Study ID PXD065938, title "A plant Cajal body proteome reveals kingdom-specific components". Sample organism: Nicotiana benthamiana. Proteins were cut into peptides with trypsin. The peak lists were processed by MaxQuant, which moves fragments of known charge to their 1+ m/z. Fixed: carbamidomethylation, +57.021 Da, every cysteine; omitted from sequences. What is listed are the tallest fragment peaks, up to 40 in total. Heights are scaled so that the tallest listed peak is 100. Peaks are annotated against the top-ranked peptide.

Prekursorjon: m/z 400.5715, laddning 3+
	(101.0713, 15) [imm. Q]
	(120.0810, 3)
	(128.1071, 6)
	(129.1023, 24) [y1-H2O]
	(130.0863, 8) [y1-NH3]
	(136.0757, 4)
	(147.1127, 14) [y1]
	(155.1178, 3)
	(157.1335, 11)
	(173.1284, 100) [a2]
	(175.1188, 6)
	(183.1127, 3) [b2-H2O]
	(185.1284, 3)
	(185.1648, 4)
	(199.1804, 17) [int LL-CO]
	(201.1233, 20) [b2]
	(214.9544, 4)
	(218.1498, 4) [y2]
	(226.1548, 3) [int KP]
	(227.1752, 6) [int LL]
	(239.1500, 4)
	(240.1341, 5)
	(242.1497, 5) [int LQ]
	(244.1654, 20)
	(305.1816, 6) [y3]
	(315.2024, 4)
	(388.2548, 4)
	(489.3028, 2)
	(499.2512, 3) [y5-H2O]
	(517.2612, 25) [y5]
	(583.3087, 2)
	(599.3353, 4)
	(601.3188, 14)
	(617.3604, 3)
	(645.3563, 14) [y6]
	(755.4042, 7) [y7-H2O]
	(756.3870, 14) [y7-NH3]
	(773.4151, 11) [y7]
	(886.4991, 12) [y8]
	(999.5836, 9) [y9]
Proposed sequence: TVLLQKPDSAK
Certainty: very high
Mods: none; Chemical formula: C53H94N14O17; Calculated mass: 1198.6921 Da; Matched intensity: 75%; Bonds covered: 8 of 10; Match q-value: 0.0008; Stretches of unproven order: T1-V2, P7-D8